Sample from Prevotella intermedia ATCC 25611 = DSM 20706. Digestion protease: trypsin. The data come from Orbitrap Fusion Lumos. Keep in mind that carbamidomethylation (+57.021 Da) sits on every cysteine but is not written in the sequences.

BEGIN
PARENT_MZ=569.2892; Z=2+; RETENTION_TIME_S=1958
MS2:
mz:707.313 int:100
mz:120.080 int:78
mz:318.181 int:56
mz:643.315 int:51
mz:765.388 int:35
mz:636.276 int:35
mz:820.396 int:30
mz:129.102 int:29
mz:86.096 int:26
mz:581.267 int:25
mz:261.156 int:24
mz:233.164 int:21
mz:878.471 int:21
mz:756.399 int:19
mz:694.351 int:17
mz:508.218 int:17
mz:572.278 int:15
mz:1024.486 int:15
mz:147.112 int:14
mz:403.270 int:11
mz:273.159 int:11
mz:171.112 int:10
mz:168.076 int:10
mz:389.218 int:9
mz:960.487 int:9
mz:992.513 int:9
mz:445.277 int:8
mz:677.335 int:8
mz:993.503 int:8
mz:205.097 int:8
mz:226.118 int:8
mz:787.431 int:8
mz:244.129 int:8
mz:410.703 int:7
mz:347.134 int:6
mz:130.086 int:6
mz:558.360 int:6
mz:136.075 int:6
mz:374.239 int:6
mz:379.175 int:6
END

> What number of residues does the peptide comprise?
10 residues in total.

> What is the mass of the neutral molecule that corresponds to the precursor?
A neutral mass of 1136.564 Da follows from (m/z − 1.00728) × 2.

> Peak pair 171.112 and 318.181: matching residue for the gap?
The residue matching the gap of 147.069 is phenylalanine (F), residue mass 147.068.

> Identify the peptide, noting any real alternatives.
LGFIAQEM[+15.9949]GR (prob. 99%)

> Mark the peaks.
y6+ at 707.31; imm. F at 120.08; b3+ at 318.18; y6-CH4SO+ at 643.32; y5+ at 636.28; y7+ at 820.40; imm. L/I at 86.10; y7-CH4SO+ at 756.40; y4+ at 508.22; y5-CH4SO+ at 572.28; y9+ at 1024.49; b2+ at 171.11; int(GFIA) at 389.22; y9-CH4SO+ at 960.49; int(GF) at 205.10; y7++ at 410.70; y3+ at 379.18

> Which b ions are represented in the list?
b2 and b3.

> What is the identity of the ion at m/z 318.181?
The identity of the m/z 318.181 peak is b3+: the first 3 residues (LGF), charge 1+.